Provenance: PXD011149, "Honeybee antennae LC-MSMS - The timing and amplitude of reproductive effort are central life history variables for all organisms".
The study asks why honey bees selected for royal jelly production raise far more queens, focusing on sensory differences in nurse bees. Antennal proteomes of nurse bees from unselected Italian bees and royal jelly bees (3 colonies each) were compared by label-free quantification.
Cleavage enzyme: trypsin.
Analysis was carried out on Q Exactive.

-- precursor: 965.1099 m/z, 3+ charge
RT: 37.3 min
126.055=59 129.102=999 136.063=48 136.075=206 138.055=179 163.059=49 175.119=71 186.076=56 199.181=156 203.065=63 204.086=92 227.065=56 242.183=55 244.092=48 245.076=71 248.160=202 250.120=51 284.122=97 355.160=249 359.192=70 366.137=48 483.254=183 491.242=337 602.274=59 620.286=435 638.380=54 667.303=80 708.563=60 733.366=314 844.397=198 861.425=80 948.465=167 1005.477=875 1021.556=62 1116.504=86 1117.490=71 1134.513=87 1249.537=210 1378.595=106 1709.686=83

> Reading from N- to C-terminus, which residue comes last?
Lysine, i.e. K.

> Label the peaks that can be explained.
[(248.160, "y2 +TK"), (491.242, "y4 +NE"), (620.286, "y5 +E"), (733.366, "y6 +L"), (861.425, "y7 +Q"), (948.465, "y8 +S"), (1005.477, "y9 +G"), (1134.513, "y10 +E"), (1249.537, "y11 +D"), (1378.595, "y12 +E"), (1709.686, "y15 +SDE"), (638.380, "b6"), (1021.556, "b10"), (129.102, "y1-18"), (359.192, "y3-18"), (602.274, "y5-18"), (844.397, "y7-17"), (1116.504, "y10-18"), (1117.490, "y10-17"), (199.181, "a2"), (203.065, "SD internal"), (227.065, "DE-18 internal"), (242.183, "LK internal"), (244.092, "EN internal"), (245.076, "DE internal"), (284.122, "PGE internal"), (355.160, "PGEA internal"), (136.075, "imm. Y")]

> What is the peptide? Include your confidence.
LLKPGEAPTNYSDEEDEGSQLENETK
Reliability: 99%

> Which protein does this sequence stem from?
Membrane-associated progesterone receptor component 1 (413164, A0A7M7R8M4), residues 169 to 194.

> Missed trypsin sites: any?
No missed sites.

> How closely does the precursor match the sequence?
The theoretical m/z is 965.1122, which gives an error of -2.4 ppm.

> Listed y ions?
y2, y4, y5, y6, y7, y8, y9, y10, y11, y12 and y15.